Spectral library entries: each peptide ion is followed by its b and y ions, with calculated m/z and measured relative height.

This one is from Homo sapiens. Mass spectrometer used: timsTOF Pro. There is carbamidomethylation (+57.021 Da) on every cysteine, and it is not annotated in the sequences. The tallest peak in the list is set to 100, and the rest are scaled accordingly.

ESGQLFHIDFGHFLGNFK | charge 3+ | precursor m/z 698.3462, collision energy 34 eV
431.732  100 [y_7(2+)]
402.162  66 [b_4]
982.494  60 [y_17(2+)]
647.833  56 [y_11(2+)]
294.181  54 [y_2]
938.978  51 [y_16(2+)]
725.398  49 [y_6]
1181.574  40 [y_10]
1294.658  40 [y_11]
919.478  37 [y_8]
716.362  36 [y_12(2+)]
662.314  29 [b_6]
1066.547  29 [y_9]
578.330  26 [y_5]

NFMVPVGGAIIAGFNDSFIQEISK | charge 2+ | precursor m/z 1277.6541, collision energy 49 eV
393.159  100 [b_3]
492.228  88 [b_4]
604.330  86 [y_5]
262.119  78 [b_2]
802.392  63 [b_8]
1455.711  60 [y_13]
986.513  43 [b_10]

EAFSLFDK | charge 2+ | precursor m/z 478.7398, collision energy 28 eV
409.208  100 [y_3]
609.324  78 [y_5]
827.430  54 [y_7]
262.140  49 [y_2]
348.155  41 [b_3]
522.292  36 [y_4]
756.393  33 [y_6]
548.271  30 [b_5]

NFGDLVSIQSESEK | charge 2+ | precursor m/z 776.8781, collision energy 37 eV
707.321  100 [y_6]
1119.589  82 [y_10]
434.167  74 [b_4]
363.187  60 [y_3]
733.352  60 [b_7]
579.262  58 [y_5]
907.437  55 [y_8]
646.320  53 [b_6]
276.155  50 [y_2]
547.251  49 [b_5]
1291.638  48 [y_12]
1234.616  40 [y_11]
846.436  38 [b_8]
1006.505  38 [y_9]
492.230  32 [y_4]
820.405  32 [y_7]
1190.569  32 [b_11]

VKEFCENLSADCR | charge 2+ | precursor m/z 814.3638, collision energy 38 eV
835.373  100 [y_7]
964.415  94 [y_8]
228.171  82 [b_2]
721.330  72 [y_6]
1271.514  66 [y_10]
335.150  63 [y_2]
664.312  44 [b_5]
608.246  41 [y_5]
521.214  38 [y_4]
504.282  37 [b_4]
793.355  33 [b_6]
1400.557  28 [y_11]
1124.446  22 [y_9]

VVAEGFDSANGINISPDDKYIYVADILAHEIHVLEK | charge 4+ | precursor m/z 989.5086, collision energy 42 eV
805.373  100 [b_8]
1284.671  96 [y_22(2+)]
1398.234  74 [y_24(2+)]
399.224  67 [b_4]
718.341  45 [b_7]
488.308  39 [y_4]
876.410  27 [b_9]

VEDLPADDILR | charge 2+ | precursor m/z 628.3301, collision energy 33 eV
288.203  100 [y_2]
401.287  90 [y_3]
229.118  85 [b_2]
799.431  80 [y_7]
1027.542  76 [y_9]
516.314  58 [y_4]
344.145  52 [b_3]
702.378  44 [y_6]
912.515  41 [y_8]
1156.584  38 [y_10]
625.319  35 [b_6]